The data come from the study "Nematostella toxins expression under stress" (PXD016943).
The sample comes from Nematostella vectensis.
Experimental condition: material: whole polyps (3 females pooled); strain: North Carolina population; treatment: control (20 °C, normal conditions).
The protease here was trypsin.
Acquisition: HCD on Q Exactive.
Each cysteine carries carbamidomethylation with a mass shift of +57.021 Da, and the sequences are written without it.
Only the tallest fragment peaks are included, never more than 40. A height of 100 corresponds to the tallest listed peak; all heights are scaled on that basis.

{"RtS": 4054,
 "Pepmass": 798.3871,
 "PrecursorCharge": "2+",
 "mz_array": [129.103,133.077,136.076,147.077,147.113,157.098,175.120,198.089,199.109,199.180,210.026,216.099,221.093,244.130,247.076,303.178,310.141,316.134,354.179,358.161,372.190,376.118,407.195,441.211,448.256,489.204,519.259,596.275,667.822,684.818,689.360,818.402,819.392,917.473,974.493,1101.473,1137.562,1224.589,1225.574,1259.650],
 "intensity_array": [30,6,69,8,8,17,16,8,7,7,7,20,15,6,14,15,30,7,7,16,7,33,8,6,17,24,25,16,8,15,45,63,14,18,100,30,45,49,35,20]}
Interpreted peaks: [(129.10, "a2"), (136.08, "imm(Y)"), (157.10, "b2"), (175.12, "y1"), (198.09, "int(SQ-H2O)"), (216.10, "int(SQ)"), (221.09, "int(YG)"), (244.13, "b3"), (303.18, "y3"), (354.18, "b4-H2O"), (372.19, "b4"), (407.20, "int(SYGV)"), (441.21, "b5-H2O"), (519.26, "y5"), (667.82, "y13-H2O++"), (689.36, "y7"), (818.40, "y8"), (917.47, "y9"), (974.49, "y10"), (1137.56, "y11"), (1224.59, "y12")]
What it could be:
* VGSQSYGVEGLSEGAR, probability 90%
PTMs: none
Theoretical neutral mass: 1594.7587 Da
Bond coverage: 11 of 15
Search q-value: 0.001
Source protein: Orn/DAP/Arg decarboxylase 2 N-terminal domain-containing protein (NEMVEDRAFT_v1g237274, A7SHW6)
Species: Nematostella vectensis
Neutral mass: 1594.760 Da
Cleavage: one end was not made by the enzyme
Order taken from the database: V1-G2, G10-L11, S12-E13, G14-A15